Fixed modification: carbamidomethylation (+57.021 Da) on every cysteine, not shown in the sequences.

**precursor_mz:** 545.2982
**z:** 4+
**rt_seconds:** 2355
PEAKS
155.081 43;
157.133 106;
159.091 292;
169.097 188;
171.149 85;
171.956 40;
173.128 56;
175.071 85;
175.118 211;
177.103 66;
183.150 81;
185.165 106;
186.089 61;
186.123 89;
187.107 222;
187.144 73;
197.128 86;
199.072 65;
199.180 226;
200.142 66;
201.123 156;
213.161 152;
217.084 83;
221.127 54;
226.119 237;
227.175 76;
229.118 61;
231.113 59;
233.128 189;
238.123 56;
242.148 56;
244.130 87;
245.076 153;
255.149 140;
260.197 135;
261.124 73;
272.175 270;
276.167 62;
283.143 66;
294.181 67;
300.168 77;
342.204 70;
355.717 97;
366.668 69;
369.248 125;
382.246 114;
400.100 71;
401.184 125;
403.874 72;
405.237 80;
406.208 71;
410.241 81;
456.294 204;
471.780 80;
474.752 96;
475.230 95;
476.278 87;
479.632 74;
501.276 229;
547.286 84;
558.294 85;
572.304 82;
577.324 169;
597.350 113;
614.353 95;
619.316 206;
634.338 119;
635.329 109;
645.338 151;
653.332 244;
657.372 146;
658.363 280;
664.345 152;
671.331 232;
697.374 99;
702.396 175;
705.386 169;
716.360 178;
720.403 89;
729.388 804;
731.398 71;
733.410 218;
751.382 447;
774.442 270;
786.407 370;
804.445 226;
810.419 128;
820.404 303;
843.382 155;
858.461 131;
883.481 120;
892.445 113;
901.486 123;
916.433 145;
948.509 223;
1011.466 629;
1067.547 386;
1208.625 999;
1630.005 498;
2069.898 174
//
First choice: DSGKIIDKIPYKDASTGELK
How sure: very likely, 90%
Could also be: none in contention
PTMs: none
Formula: C96H160N24O33
Calculated mass: 2177.1580 Da
Precursor mass error: +2.6 ppm
Protein match: Uncharacterized protein (CAALFM_C202310WA, A0A1D8PGJ9)
Observed mass: 2177.164 Da
Residues the ladder does not order: D1-I5, K8-I9, P10-Y11, S15-E18, L19-K20
Ion assignments: 1208.625 [y11], 729.388 [b7], 820.404 [y8], 501.276 [b5], 948.509 [y9], 705.386 [y7], 260.197 [y2], 858.461 [b16-NH3++], 634.338 [y6], 474.752 [y9++], 614.353 [b6], 175.071 [a2], 547.286 [y10-H2O++], 342.204 [int(IID)]

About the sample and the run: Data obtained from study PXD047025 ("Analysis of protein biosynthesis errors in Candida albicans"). Sample organism: Candida albicans. Experimental condition: strain: T0; genotype: wild type; material: cells; medium: YPD; time: exponential phase (OD 1.0-1.5). The digestion used trypsin. MS used: Q Exactive.